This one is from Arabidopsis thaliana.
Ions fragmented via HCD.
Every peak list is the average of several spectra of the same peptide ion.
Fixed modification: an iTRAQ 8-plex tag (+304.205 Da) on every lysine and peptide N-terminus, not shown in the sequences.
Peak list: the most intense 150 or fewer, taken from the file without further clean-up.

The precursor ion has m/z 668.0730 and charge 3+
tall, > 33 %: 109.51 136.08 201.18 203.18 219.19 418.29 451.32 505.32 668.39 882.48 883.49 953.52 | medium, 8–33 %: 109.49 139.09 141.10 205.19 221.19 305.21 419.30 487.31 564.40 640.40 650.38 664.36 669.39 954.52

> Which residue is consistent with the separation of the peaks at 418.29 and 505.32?
The observed gap, 87.03, agrees with the residue mass of serine (S), 87.03.

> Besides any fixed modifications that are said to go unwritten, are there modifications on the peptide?
None.

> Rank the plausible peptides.
ISYVDAILGTTLK (almost certain)

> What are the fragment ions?
882.48 -> b5, 418.29 -> b1, 451.32 -> y1, 953.52 -> b6, 136.08 -> imm Y, 505.32 -> b2, 883.49 -> b5 M+1, 487.31 -> b2-H2O, 564.40 -> y2, 954.52 -> b6 M+1, 305.21 -> whole tag, 640.40 -> a3, 650.38 -> b3-H2O, 419.30 -> b1 M+1

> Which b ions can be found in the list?
b1, b2, b5 and b6.

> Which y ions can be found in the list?
y1 and y2.